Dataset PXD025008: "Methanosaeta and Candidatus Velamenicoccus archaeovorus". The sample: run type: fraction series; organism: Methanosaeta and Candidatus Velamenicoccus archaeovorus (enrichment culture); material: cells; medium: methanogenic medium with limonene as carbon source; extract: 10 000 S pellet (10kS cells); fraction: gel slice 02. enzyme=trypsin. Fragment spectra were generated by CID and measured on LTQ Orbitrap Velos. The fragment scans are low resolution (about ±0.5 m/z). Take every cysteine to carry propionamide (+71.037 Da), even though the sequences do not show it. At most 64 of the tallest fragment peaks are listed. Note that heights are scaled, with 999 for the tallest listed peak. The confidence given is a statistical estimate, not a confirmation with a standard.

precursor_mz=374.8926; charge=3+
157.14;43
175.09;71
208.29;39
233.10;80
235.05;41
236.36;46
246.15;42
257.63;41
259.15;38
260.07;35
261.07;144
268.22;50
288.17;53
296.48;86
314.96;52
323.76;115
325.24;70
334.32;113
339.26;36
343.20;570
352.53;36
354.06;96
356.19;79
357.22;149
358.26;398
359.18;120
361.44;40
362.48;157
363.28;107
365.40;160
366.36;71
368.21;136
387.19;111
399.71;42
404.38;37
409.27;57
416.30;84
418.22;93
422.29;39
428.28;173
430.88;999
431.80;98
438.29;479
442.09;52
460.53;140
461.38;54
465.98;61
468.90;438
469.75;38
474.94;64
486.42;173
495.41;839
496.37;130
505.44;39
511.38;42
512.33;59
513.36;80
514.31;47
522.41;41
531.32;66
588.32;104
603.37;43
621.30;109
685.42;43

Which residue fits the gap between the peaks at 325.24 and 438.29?
The separation is 113.05, consistent with leucine or isoleucine (L/I) at residue mass 113.08.

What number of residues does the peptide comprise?
10 residues long.

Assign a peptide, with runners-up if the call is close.
KPVIPGDQLR
Estimated probability: 0.99

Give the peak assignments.
y6(2+) at 343.20; b4 at 438.29; y6-H2O(2+) at 334.32; y5 at 588.32; b7(2+) at 354.06; b8(2+) at 418.22; y3 at 416.30; y4-H2O at 513.36; y1 at 175.09; b3 at 325.24; y4 at 531.32; y2 at 288.17; b5(2+) at 268.22; y6 at 685.42; y7(2+) at 399.71

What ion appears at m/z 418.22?
The ion observed at m/z 418.22 is b8(2+). It represents the first 8 residues (KPVIPGDQ), charge 2+.